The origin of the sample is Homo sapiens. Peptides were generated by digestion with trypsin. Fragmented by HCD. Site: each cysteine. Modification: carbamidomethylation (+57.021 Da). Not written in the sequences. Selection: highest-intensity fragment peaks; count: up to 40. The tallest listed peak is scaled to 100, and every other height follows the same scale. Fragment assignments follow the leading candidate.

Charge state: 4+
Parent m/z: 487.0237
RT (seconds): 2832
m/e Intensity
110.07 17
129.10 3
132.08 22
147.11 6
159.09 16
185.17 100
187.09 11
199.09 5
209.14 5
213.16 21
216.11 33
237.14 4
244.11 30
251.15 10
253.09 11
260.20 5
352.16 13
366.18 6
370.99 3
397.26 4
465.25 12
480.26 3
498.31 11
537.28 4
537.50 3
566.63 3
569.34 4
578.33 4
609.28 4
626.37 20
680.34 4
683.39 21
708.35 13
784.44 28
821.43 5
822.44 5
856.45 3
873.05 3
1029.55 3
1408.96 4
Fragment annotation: 110.07 = Imm-H | 129.10 = y1-H2O | 147.11 = y1 | 159.09 = Imm-W | 185.17 = a2 | 209.14 = internal-HV-CO | 213.16 = b2 | 216.11 = internal-GW-CO | 237.14 = internal-HV | 244.11 = internal-GW | 251.15 = internal-HL | 253.09 = internal-DH | 260.20 = y2 | 352.16 = internal-DHV | 366.18 = internal-IDH | 397.26 = y3 | 465.25 = internal-IDHV | 498.31 = y4 | 569.34 = b5 | 626.37 = y6 | 683.39 = y7 | 784.44 = y8 | 821.43 = b7 | 822.44 = b7+i
Putative peptide: LVGWIDHVLQTGGATHLK
Assignment confidence: 0.99
PTMs: none | Formula: C89H141N25O24 | Monoisotopic mass: 1944.0581 Da | Precursor mass error: +3.9 ppm | Bonds covered: 10 of 17 | Protein match: UDP-glucuronosyltransferase 3A2 (UGT3A2, Q3SY77) | Location: 455-472 | Organism: Homo sapiens